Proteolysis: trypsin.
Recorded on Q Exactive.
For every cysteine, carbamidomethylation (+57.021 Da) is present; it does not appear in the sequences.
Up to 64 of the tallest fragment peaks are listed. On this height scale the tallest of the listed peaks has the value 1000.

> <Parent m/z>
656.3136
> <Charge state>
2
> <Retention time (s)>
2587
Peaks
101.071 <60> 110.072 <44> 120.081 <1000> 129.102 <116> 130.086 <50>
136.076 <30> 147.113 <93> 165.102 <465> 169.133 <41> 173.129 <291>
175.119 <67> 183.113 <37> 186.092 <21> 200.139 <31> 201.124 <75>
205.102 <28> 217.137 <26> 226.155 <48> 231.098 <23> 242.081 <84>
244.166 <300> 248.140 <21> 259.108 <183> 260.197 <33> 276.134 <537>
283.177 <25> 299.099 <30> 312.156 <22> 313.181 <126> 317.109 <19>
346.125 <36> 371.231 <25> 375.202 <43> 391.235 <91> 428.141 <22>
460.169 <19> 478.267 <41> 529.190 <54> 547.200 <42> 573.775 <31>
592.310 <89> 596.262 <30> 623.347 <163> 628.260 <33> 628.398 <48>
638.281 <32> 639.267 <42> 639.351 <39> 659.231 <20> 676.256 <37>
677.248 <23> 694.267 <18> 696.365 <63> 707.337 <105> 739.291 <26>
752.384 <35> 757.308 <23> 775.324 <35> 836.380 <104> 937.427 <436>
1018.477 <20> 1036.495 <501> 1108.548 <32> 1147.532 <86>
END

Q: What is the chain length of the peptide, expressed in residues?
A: A total of 11 residues.

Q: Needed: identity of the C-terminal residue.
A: The residue is lysine (K).

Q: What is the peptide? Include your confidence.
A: {"FQVTEDNSFPK": "99%"}

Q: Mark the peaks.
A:
| m/z | ion |
|---|---|
| 101.071 | imm. Q |
| 120.081 | imm. F |
| 129.102 | y1-H2O |
| 130.086 | y1-NH3 |
| 147.113 | y1 |
| 173.129 | int(VT-CO) |
| 183.113 | int(VT-H2O) |
| 201.124 | int(VT) |
| 226.155 | y2-H2O |
| 231.098 | int(TE) |
| 244.166 | y2 |
| 248.140 | a2 |
| 259.108 | b2-NH3 |
| 276.134 | b2 |
| 299.099 | int(DNS-H2O) |
| 317.109 | int(DNS) |
| 346.125 | int(TED) |
| 375.202 | b3 |
| 391.235 | y3 |
| 460.169 | int(TEDN) |
| 478.267 | y4 |
| 573.775 | y10-H2O^2 |
| 592.310 | y5 |
| 707.337 | y6 |
| 836.380 | y7 |
| 937.427 | y8 |
| 1018.477 | y9-H2O |
| 1036.495 | y9 |
| 1147.532 | y10-NH3 |

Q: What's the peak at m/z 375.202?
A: Assignment for m/z 375.202: b3, i.e. the first 3 residues (FQV), charge 1+.